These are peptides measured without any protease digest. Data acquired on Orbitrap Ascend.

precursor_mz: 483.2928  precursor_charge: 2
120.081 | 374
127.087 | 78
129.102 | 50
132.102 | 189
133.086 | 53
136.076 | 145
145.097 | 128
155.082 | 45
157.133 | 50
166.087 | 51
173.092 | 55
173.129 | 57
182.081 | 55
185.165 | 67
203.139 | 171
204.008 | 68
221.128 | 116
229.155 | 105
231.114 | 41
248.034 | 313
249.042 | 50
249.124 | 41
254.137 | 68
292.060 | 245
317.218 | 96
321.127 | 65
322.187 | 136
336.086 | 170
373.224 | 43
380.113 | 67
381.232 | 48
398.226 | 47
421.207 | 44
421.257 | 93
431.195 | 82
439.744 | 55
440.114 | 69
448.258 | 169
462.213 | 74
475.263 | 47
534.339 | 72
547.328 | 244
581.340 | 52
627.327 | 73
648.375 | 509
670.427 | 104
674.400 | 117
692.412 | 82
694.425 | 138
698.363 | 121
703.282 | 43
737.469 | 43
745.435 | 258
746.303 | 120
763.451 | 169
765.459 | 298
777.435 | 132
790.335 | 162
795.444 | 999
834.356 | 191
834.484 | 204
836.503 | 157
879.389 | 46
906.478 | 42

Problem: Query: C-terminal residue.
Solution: Residue: leucine or isoleucine (L/I).

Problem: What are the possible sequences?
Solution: ALHVLGTAAL, 0.99

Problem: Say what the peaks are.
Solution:
y1+: 132.102
a2+: 157.133
y2+: 203.139
b3+: 322.187
b8-H2O++: 373.224
b4+: 421.257
b5+: 534.339
b7-H2O+: 674.400
b7+: 692.412
b8-H2O+: 745.435
b8+: 763.451
b9+: 834.484
Another precursor seems to contribute: ATFTVMGLK/2 at m/z 484.27, with b2+ 173.092, y3+ 317.218, b4+ 421.207, y4+ 448.258, y5+ 547.328, y6+ 648.375, y7+ 795.444